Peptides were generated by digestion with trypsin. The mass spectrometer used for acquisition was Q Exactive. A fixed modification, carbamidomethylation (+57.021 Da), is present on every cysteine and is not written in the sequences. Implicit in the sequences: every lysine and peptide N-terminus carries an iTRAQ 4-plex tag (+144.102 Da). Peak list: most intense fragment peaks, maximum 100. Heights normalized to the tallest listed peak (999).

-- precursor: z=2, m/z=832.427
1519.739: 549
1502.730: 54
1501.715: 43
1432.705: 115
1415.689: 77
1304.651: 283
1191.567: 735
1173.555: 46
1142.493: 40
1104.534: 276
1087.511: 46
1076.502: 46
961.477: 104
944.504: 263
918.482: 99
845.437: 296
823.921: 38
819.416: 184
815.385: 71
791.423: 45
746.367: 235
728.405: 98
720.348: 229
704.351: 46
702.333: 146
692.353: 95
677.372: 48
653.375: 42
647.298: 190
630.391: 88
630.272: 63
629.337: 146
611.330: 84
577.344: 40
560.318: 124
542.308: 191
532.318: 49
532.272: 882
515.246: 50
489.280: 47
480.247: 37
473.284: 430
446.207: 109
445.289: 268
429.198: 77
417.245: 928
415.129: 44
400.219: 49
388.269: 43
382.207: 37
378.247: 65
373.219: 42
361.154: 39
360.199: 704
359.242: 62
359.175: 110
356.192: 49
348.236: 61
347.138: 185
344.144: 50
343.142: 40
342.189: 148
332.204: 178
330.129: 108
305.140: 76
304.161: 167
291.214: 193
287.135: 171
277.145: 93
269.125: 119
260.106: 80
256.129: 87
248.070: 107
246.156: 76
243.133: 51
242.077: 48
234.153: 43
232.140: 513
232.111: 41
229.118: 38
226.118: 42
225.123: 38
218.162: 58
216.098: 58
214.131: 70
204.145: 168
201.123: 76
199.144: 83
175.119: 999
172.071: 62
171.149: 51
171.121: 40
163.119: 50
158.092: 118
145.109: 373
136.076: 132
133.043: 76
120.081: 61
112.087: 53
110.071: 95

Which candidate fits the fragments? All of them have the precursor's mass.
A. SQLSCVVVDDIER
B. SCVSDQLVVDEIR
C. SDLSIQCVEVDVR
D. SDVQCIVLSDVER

Best fit: A
Matched b and y fragment ions: 19 for A, 5 for B, 3 for C and 4 for D.

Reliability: 99%
What each peak is: 175.119: y1; 417.245: y3; 532.272: y4; 1191.567: y10; 360.199: b2; 232.140: b1; 473.284: b3; 145.109: intact tag; 845.437: y7; 1304.651: y11; 1104.534: y9; 445.289: a3; 944.504: y8; 746.367: y6; 720.348: b5; 542.308: b4-H2O; 647.298: y5; 347.138: int SCV; 819.416: b6; 332.204: a2; 287.135: y2-NH3; 204.145: a1; 304.161: y2; 342.189: b2-H2O; 702.333: b5-H2O; 560.318: b4; 158.092: y1-NH3; 1432.705: y12; 359.175: int CVV; 446.207: int SCVV; 330.129: int VDD; 248.070: int SC; 918.482: b7; 692.353: a5; 199.144: int VV; 260.106: int CV; 429.198: int VVDD; 1415.689: y12-NH3; 133.043: immonium C(cam); 201.123: int LS; 630.272: y5-NH3; 112.087: immonium R-NH3; 243.133: int IE; 171.149: int VV-CO; 344.144: int DDI; 515.246: y4-NH3; 532.318: a4; 400.219: y3-NH3; 1173.555: y10-H2O; 1087.511: y9-NH3; 791.423: a6; 232.111: int CV-CO; 343.142: int LSC-H2O; 361.154: int LSC; 225.123: int IE-H2O; 229.118: int DI